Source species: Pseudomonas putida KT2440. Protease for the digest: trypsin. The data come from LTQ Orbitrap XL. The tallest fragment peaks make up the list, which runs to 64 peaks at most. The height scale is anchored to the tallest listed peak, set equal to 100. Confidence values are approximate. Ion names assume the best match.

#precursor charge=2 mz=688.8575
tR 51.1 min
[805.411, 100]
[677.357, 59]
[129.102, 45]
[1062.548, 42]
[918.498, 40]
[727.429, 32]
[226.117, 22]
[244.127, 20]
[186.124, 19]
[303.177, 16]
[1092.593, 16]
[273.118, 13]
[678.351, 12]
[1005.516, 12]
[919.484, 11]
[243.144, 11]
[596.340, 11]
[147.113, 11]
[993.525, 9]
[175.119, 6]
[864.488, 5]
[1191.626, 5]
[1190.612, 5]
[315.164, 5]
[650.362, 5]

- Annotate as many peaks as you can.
  175.119 -> y1, 677.357 -> y6, 805.411 -> y7, 918.498 -> y8, 1005.516 -> y9, 1062.548 -> y10, 1190.612 -> y12, 244.127 -> b3, 315.164 -> b4, 226.117 -> b3-H2O, 273.118 -> int SGAG

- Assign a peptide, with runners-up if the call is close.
  VSGAGSIQSTNTVR - 0.99
Likely co-fragmented peptide: GKVVEHPAAELVK [z=2] - 147.113 -> y1, 186.124 -> b2, 650.362 -> b6, 727.429 -> y7, 864.488 -> y8, 993.525 -> y9, 1092.593 -> y10